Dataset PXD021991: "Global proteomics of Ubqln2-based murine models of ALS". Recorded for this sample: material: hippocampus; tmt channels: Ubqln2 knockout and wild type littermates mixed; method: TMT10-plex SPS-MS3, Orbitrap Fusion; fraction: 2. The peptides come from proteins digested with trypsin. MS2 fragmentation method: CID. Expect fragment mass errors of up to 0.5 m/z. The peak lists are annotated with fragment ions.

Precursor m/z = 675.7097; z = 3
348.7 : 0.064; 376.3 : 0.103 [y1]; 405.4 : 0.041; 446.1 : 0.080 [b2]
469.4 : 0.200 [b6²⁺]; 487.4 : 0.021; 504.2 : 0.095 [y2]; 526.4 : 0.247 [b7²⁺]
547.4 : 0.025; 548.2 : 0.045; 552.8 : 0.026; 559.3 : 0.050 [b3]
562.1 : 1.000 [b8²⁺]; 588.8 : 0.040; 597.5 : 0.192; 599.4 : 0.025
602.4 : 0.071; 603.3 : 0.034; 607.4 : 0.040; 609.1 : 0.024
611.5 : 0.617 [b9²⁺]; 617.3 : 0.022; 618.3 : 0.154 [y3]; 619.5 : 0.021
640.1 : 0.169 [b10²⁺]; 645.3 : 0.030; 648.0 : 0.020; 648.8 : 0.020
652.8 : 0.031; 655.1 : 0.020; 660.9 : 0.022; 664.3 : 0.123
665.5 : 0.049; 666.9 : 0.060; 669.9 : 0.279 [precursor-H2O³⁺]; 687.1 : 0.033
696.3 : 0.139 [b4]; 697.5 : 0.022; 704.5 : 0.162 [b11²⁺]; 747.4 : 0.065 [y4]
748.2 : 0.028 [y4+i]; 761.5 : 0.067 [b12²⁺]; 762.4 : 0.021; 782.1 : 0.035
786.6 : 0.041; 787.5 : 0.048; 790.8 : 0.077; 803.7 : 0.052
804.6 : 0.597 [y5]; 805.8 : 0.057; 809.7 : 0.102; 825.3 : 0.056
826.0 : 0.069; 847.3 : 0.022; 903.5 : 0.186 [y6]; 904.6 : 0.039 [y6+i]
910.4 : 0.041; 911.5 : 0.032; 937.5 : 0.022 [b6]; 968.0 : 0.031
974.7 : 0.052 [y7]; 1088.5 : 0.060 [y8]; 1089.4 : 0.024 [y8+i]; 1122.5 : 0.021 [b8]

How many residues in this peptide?
A total of 14 residues.

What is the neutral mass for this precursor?
2024.107 Da. Working: subtract the proton mass 1.00728 from the m/z, then multiply by 3.

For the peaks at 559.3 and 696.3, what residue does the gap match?
The gap amounts to 137.0; the matching residue is histidine (H) at residue mass 137.1.

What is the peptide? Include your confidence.
1) (tmt)-SELHIQNAVGENQK(tmt) 99%

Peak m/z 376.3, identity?
The peak at m/z 376.3 is the ion y1, which here means the last residue (K), charge 1+.

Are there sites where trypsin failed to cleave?
No missed sites.

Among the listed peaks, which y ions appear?
y1, y2, y3, y4, y5, y6, y7 and y8.